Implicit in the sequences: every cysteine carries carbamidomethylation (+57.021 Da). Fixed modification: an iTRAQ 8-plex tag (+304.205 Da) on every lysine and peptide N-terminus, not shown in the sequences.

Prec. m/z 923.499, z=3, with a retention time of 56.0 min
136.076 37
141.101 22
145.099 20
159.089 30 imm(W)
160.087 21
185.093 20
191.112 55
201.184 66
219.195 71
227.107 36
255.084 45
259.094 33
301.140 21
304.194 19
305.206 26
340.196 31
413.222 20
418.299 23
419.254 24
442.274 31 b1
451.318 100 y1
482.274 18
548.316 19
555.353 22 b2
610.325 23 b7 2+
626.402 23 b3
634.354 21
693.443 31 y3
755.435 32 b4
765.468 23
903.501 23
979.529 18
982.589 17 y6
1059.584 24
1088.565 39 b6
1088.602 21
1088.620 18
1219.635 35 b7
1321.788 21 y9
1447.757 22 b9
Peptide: HLAEFWMVEPELAFAELK
Match confidence: 0.95
Modifications: only the fixed ones
Calculated mass: 2767.4869 Da
Cleavages seen: 10 of 17
Observed mass: 2767.475 Da

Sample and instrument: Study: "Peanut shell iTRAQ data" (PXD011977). Sample species: Arachis hypogaea. Enzymatic digestion was performed using trypsin. Recorded on TripleTOF 5600.